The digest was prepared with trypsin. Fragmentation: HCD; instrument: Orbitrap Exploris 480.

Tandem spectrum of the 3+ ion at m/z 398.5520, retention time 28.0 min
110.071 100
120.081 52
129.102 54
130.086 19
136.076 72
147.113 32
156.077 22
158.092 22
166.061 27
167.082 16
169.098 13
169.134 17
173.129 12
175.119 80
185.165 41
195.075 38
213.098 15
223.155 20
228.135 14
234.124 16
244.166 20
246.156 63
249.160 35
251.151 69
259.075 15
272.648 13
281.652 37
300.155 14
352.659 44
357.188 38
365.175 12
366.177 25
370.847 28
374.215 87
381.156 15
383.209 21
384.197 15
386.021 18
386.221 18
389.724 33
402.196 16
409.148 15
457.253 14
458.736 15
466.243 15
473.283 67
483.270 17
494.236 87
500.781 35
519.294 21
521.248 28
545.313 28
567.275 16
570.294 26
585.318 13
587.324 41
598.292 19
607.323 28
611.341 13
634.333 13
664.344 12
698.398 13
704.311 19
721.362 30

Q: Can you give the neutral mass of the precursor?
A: Taking the proton mass 1.00728 off the m/z and then multiplying by 3 gives 1192.634 Da.

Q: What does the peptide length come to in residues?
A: The peptide has 10 residues.

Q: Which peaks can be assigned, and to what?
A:
| m/z | ion |
|---|---|
| 175.119 | y1 +R |
| 246.156 | y2 +A |
| 374.215 | y3 +Q |
| 473.283 | y4 +V |
| 587.324 | y5 +N |
| 251.151 | b2 +LH |
| 366.177 | b3 +D |
| 494.236 | b4 +Q |
| 607.323 | b5 +L |
| 721.362 | b6 +N |
| 158.092 | y1-17 |
| 357.188 | y3-17 |
| 570.294 | y5-17 |
| 223.155 | a2 |
| 466.243 | a4 |
| 228.135 | internal LN |
| 110.071 | H immonium |

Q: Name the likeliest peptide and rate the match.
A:
#1 LHDQLNVQAR [0.99]

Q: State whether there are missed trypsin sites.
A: None present.

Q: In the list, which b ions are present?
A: b2, b3, b4, b5 and b6.

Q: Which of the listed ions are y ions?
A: y1, y2, y3, y4 and y5.